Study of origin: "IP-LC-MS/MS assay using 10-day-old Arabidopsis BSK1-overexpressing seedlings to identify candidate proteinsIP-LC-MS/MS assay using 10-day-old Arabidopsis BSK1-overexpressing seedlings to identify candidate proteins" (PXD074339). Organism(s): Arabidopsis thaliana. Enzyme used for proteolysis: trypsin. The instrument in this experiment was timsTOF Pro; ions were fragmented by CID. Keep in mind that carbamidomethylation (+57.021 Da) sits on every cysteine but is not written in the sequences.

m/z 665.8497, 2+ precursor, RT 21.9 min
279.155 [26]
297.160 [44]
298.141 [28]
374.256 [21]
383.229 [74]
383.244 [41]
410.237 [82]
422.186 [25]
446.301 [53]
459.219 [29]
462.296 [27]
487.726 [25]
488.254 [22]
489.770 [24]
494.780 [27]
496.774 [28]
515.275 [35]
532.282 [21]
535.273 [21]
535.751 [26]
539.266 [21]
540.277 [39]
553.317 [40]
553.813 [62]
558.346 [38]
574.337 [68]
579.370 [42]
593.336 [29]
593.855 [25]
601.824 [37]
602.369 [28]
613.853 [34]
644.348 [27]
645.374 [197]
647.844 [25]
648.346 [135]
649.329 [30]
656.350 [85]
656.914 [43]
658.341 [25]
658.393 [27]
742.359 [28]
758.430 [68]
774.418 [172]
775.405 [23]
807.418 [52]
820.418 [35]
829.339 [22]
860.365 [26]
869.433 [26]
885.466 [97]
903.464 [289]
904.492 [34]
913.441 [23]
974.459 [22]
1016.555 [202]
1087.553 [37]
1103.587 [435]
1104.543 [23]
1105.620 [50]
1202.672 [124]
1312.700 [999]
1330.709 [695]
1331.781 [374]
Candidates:
#1 QVSIEEAEAKAR | 99%
Monoisotopic mass: 1329.6888 Da; Precursor mass error: -3.0 ppm; Explained intensity: 42%; From protein: Ras-related protein RABH1b (RABH1B, O80501); Organism: Arabidopsis thaliana; Precursor neutral mass: 1329.685 Da; Residues whose order the peaks leave open: E8-A9, K10-R12
Fragment annotation: {"y3": 374.256, "y5": 574.337, "y6": 645.374, "y7": 774.418, "y8": 903.464, "y9": 1016.555, "y10": 1103.587, "y11++": 601.824, "y8-H2O": 885.466, "b3-H2O": 297.160, "b3-NH3": 298.141, "b5-NH3": 540.277, "precursor": 1330.709}